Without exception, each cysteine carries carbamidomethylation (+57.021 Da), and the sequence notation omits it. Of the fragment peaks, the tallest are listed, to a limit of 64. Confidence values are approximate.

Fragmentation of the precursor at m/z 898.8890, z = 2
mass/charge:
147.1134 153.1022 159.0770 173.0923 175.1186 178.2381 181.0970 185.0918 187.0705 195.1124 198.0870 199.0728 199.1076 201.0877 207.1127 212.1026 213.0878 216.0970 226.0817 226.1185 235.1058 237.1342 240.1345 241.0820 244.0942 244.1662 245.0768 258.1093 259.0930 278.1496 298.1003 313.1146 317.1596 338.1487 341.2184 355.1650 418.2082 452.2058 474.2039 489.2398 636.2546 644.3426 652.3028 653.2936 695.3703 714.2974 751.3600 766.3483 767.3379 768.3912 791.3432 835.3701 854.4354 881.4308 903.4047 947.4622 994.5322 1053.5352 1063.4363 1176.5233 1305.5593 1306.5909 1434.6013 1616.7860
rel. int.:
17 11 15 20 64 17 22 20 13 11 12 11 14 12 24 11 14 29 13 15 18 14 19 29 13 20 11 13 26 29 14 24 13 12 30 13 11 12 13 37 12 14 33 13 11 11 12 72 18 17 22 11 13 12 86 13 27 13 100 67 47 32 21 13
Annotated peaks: y8 at 1063.44 | y7 at 903.40 | y6 at 766.35 | y9 at 1176.52 | y1 at 175.12 | y10 at 1305.56 | y4 at 489.24 | y5 at 652.30 | internal EE-H2O at 241.08 | b3 at 216.10 | internal EE at 259.09 | internal SF-CO at 207.11 | y12^2 at 791.34 | y11 at 1434.60 | internal SF at 235.11 | internal AS at 159.08 | internal QD at 244.09 | y7^2 at 452.21 | b3-H2O at 198.09 | y3 at 418.21
First choice: GASFEELCHNYAQDR, probability 0.99
Formula: C75H109N23O27S; Share of listed intensity explained: 52%; Cleavages seen: 11 of 14; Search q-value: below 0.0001; Observed mass: 1795.763 Da; Stretches of unproven order: G1-S3, Q13-D14

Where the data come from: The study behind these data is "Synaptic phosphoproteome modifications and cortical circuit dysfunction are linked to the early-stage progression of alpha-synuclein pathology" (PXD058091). The biological material was derived from Mus musculus. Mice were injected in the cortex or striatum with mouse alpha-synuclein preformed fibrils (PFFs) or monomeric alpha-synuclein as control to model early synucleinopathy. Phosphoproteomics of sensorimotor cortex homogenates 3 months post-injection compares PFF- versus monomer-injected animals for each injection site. The sample: strain: C57; material: sensorimotor cortex homogenate; treatment: alpha-synuclein preformed fibrils; time: 3 months post-injection; extract: phosphopeptide enrichment (PolyMAC). Protein cleavage by trypsin. How were the spectra acquired? On Orbitrap Fusion Lumos, using HCD.